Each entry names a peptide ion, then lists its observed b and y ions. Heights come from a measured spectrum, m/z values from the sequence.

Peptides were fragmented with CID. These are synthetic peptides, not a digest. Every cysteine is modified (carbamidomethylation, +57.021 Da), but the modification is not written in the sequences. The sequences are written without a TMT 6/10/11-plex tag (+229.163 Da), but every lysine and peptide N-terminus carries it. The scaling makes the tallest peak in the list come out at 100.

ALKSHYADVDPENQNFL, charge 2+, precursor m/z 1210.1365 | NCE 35
521.2719 2 y4
635.3148 2 y5
672.8875 7 b8^2
722.4216 2 b9^2
764.3574 1 y6
771.5493 5 b3
779.9351 32 b10^2
781.3495 1 y13^2
828.4615 2 b11^2
858.5813 2 b4
861.4101 36 y7
892.9828 9 b12^2
950.0043 7 b13^2
976.4371 5 y8
995.6402 8 b5
1003.4945 1 y15^2
1014.0336 10 b14^2
1060.0365 2 y16^2
1071.0551 18 b15^2
1075.5055 2 y9
1144.5892 22 b16^2
1158.7035 11 b6
1229.7407 5 b7
1344.7676 25 b8
1424.6328 2 y12
1443.8361 13 b9
1558.8629 100 b10
1561.6918 1 y13
1648.7238 1 y14
1784.9584 3 b12

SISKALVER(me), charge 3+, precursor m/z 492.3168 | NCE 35
189.1346 19 y1
317.2022 4 b1
318.1772 1 y2
417.2456 2 y3
430.2863 4 b2
437.7917 8 b4^2
473.3103 10 b5^2
479.8160 2 y6^2
517.3184 2 b3
523.3320 3 y7^2
530.3297 23 y4
579.8740 42 y8^2
601.3668 3 y5
643.9078 100 b8^2

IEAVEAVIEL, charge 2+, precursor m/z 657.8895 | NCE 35
261.1445 19 y2
374.2286 31 y3
473.2970 8 y4
544.3341 4 y5
642.4024 12 b4
673.3767 4 y6
771.4450 8 b5
842.4821 27 b6
843.4822 8 y8
941.5505 100 b7
1054.6345 85 b8

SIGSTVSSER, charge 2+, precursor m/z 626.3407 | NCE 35
175.1190 4 y1
289.1506 17 y5^2
304.1616 9 y2
317.2022 64 b1
383.1905 1 y7^2
391.1936 9 y3
411.7012 2 y8^2
430.2863 41 b2
478.2256 19 y4
487.3078 22 b3
574.3398 30 b4
577.2940 14 y5
675.3875 60 b5
678.3417 15 y6
765.3737 19 y7
774.4559 81 b6
822.3952 100 y8
861.4879 64 b7
935.4792 65 y9
948.5200 22 b8
1077.5625 99 b9

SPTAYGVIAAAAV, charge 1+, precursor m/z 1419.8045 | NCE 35
515.3188 3 y6
586.3398 9 b4
749.4031 22 b5
806.4246 28 b6
905.5091 67 y10
1018.5771 75 b8
1089.6141 76 b9
1103.6095 2 y12
1160.6512 87 b10
1231.6884 100 b11
1302.7255 70 b12

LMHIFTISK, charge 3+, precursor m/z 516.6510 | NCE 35
376.2757 27 y1
436.2567 2 b5^2
463.3078 100 y2
469.2996 3 y6^2
474.2948 5 b2
486.7805 38 b6^2
543.3226 13 b7^2
576.3918 36 y3
586.8386 14 b8^2
611.3537 48 b3
677.4395 49 y4
724.4377 16 b4
824.5079 23 y5
871.5062 2 b5

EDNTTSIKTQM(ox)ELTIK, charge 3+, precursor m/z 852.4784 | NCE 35
376.2757 67 y1
474.2397 67 b2
590.4075 33 y3
674.3796 67 b8^2
703.4915 67 y4
788.9328 67 b10^2
926.9717 67 b12^2
983.5138 33 b13^2
1041.5977 100 y14^2
1090.5797 33 b15^2

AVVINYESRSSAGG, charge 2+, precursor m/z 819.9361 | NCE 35
301.2073 44 b1
378.1619 1 y5
400.2757 74 b2
457.2041 1 y9^2
499.3441 86 b3
534.2631 5 y6
612.4282 52 b4
620.3018 2 y12^2
621.2951 100 y7
631.3588 24 b9^2
669.8361 5 y13^2
674.8748 12 b10^2
718.3907 21 b11^2
726.4711 54 b5
750.3376 15 y8
753.9093 46 b12^2
782.4200 28 b13^2
889.5345 33 b6
913.4010 28 y9
1018.5771 78 b7
1027.4440 69 y10
1105.6091 11 b8
1140.5280 80 y11
1239.5964 74 y12
1261.7102 2 b9
1338.6648 48 y13
1348.7422 1 b10

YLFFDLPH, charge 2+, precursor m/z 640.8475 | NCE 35
253.1295 29 y2
366.2136 11 y3
393.2336 2 b1
481.2405 2 y4
506.3176 5 b2
628.3090 1 y5
653.3860 9 b3
775.3774 1 y6
800.4544 5 b4
888.4614 1 y7
915.4814 77 b5
1028.5654 100 b6
1125.6182 2 b7

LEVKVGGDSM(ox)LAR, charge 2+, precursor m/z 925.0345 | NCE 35
343.2543 2 b1
359.2401 2 y3
472.2969 9 b2
506.2755 1 y4
542.8602 2 b6^2
571.3653 6 b3
593.3076 50 y5
628.8843 4 b8^2
689.3897 9 y11^2
745.9181 1 b10^2
753.9110 4 y12^2
765.3560 2 y7
802.4601 3 b11^2
822.3774 10 y8
837.9787 9 b12^2
928.6232 5 b4
1027.6915 18 b5
1084.7130 2 b6
1141.7345 1 b7
1256.7615 100 b8
1278.7037 4 y10
1343.7935 2 b9
1377.7721 4 y11
1490.8289 2 b10
1506.8147 3 y12
1603.9130 1 b11
1674.9501 8 b12

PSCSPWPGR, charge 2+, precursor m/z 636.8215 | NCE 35
232.1404 2 y2
329.1932 32 y3
414.2550 7 b2
430.1976 1 y7^2
473.7136 4 y8^2
515.2725 6 y4
574.2856 14 b3
612.3253 35 y5
661.3177 33 b4
699.3573 17 y6
758.3704 4 b5
859.3879 14 y7
944.4498 100 b6
946.4200 10 y8
1098.5239 28 b8

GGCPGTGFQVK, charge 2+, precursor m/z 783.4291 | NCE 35
287.1917 4 b1
344.2131 7 b2
376.2757 41 y1
475.3441 23 y2
504.2438 46 b3
531.8109 3 y8^2
601.2966 3 b4
603.4027 15 y3
611.8262 2 y9^2
658.3180 8 b5
759.3657 17 b6
807.4926 20 y5
816.3871 11 b7
908.5403 11 y6
963.4556 18 b8
965.5618 8 y7
1062.6145 100 y8
1091.5142 33 b9
1190.5825 36 b10
1222.6451 5 y9
1279.6666 6 y10

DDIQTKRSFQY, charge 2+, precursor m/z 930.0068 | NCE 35
345.1971 14 b1
457.2082 4 y3
460.2241 25 b2
529.3032 1 y6^2
544.2402 2 y4
573.3082 6 b3
580.3398 3 b6^2
643.8564 3 y8^2
658.3903 14 b7^2
700.3413 79 y5
701.3668 14 b4
757.9119 100 y10^2
775.4406 19 b9^2
802.4144 6 b5
839.4698 37 b10^2
1057.5992 4 y6
1158.6469 8 y7
1159.6724 5 b6
1286.7054 7 y8
1315.7734 4 b7
1399.7896 19 y9
1514.8164 9 y10